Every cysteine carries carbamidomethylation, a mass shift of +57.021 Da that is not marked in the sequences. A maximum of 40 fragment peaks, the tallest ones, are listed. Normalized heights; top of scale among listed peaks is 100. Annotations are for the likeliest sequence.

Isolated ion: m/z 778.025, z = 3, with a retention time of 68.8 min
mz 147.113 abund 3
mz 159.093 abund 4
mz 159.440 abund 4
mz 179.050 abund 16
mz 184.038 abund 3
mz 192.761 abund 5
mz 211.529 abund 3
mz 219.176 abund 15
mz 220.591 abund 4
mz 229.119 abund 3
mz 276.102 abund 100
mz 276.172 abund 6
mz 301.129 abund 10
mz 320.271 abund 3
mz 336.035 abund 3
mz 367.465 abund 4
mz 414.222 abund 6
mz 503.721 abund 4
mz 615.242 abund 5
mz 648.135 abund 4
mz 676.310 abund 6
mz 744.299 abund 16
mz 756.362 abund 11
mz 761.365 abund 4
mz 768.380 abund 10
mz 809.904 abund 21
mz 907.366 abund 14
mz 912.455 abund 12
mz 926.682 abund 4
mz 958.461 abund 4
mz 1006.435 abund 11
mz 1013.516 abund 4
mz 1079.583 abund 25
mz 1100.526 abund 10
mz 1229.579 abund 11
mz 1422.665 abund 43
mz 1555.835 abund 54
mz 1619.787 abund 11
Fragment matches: 179.05 y(1), 276.10 y(2), 301.13 b(2), 414.22 b(3), 676.31 b(12)++, 1422.67 b(13), 768.38 b(14)++, 1619.79 b(15)-NH3, 809.90 b(15)-H2O++, 159.09 imm. W
Proposed sequence: YHIQGSVGHDWAALTFCLPC - probable, 90%
Modified residues: only the fixed ones; Explained intensity: 48%; From protein: Cornifelin (CNFN, Q9BYD5); Residues: 80-99; Observed mass: 2331.053 Da; Residues the ladder does not order: Y1-H2, Q4-A12, T15-L18

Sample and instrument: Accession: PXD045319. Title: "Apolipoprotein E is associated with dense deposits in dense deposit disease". The sample was sourced from Homo sapiens. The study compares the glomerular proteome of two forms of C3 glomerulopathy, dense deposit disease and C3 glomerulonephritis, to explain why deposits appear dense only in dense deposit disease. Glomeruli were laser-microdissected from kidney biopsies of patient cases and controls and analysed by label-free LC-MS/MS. FFPE kidney sections; glomeruli laser-microdissected, heat-extracted in Tris/zwittergent, reduced (TCEP), alkylated, trypsin/LysC digested; nanoLC C18 80-min gradient, DDA on Orbitrap Exploris 480 or Q Exactive HF. Sample conditions: material: laser-microdissected glomeruli (FFPE kidney biopsy); clinical group: C3 glomerulonephritis. Protein cleavage by trypsin.